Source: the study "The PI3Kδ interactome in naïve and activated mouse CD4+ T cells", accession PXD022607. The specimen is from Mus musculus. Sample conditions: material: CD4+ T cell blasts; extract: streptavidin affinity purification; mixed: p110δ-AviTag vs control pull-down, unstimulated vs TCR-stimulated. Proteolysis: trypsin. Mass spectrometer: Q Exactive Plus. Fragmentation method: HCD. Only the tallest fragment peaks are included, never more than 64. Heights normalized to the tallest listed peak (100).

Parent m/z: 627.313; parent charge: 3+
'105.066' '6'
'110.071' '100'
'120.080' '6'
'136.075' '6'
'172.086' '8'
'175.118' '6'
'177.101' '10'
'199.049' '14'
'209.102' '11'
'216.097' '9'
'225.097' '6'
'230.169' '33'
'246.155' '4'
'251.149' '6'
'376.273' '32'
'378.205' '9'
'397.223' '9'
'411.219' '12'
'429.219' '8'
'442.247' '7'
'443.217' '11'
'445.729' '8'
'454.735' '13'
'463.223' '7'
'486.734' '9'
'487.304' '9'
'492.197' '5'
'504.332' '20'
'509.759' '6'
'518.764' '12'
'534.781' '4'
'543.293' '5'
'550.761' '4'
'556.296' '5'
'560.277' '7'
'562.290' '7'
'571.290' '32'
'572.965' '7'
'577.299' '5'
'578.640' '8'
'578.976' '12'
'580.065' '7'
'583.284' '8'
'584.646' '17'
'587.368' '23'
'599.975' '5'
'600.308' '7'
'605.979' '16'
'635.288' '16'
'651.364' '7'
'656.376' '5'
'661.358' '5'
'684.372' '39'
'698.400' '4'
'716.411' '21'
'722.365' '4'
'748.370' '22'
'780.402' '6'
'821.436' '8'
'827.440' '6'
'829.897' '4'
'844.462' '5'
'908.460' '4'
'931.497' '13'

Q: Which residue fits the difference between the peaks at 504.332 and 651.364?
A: For a gap of 147.032, the match is methionine (M) with oxidation, with residue mass 147.035.

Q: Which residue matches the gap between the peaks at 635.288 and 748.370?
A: Gap: 113.082 | Match: leucine or isoleucine (L/I) | Residue mass: 113.084

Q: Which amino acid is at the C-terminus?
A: Lysine [K].

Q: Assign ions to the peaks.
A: 376.27: y1, 504.33: y2, 651.36: y3, 780.40: y4, 908.46: y5, 454.74: y5++, 635.29: b3, 748.37: b4, 443.22: b5++, 486.73: b6++, 550.76: b7++, 487.30: y2-NH3, 587.37: y3-CH4SO, 716.41: y4-CH4SO, 844.46: y5-CH4SO, 445.73: y5-H2O++, 931.50: y6-CH4SO, 442.25: b2-CH4SO, 571.29: b3-CH4SO, 684.37: b4-CH4SO, 605.98: precursor-CH4SO+++, 110.07: imm(H), 230.17: intact tag

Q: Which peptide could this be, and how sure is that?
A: (tmt)-M(ox)EELHSQEM(ox)QK(tmt)
How sure: secure
Runners-up: none found

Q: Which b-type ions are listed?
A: b3, b4, b5, b6 and b7.